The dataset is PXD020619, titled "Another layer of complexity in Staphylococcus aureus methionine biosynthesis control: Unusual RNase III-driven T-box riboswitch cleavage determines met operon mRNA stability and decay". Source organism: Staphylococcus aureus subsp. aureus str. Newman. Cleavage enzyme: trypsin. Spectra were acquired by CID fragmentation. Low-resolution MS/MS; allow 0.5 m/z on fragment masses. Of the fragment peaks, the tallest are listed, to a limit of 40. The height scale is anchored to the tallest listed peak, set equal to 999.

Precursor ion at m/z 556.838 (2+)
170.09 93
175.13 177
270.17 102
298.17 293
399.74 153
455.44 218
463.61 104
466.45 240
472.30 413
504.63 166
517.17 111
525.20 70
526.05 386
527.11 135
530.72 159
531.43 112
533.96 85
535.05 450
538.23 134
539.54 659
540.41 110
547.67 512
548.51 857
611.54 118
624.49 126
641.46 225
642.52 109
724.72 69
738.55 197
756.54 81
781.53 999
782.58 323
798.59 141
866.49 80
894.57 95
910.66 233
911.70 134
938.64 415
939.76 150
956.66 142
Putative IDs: {"WKGIRPTVR": "99%"}
Elemental formula: C51H85N17O11 | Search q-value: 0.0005 | Source protein: Large ribosomal subunit protein uL2 (rplB, A6QJ89) | Species: Staphylococcus aureus | Observed mass: 1111.661 Da | Residues whose order the peaks leave open: W1-K2, G3-R5, T7-V8
Peak identities: y7-NH3 (781.53), prec-H2O++ (547.67), b8 (938.64), y4 (472.30), y7-NH3 iso1 (782.58), b2-NH3 (298.17), a8 (910.66), b5 (641.46), b6 (738.55), y1 (175.13), y7++ (399.74), b8 iso1 (939.76), y7 (798.59), b5-NH3 (624.49), b5 iso1 (642.52)